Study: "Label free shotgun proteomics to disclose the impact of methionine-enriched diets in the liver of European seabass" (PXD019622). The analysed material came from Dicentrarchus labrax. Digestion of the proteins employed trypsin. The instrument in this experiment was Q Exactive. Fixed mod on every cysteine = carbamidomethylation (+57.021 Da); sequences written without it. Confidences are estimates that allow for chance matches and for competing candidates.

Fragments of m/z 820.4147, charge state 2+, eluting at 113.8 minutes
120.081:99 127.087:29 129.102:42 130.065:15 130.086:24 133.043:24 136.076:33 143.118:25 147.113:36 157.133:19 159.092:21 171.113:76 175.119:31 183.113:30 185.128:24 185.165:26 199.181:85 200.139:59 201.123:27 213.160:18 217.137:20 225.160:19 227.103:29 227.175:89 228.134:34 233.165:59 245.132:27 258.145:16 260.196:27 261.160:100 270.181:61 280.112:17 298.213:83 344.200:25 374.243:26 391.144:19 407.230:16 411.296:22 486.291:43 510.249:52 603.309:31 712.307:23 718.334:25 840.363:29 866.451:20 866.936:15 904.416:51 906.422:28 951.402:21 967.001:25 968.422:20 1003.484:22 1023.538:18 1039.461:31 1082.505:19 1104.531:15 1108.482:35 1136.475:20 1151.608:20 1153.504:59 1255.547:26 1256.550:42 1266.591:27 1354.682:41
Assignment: FLILNAQQSDGMFR - 99%
PTMs: none
Elemental formula: C73H114N20O21S
Matched intensity: 27%
Backbone bonds with an ion: 9 of 13
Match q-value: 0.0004
Protein: Complement component c3-1 (C3, F8R8R0)
Measured neutral mass: 1638.815 Da
Order not shown by the fragments: F1-L2, S9-D10, G11-F13
Peak labels: 120.081 is F immonium | 175.119 is y1+ | 233.165 is a2+ | 261.160 is b2+ | 374.243 is b3+ | 510.249 is y4+ | 712.307 is y6+ | 840.363 is y7+ | 951.402 is y8-NH3+ | 968.422 is y8+ | 1039.461 is y9+ | 1136.475 is y10-NH3+ | 1153.504 is y10+ | 1266.591 is y11+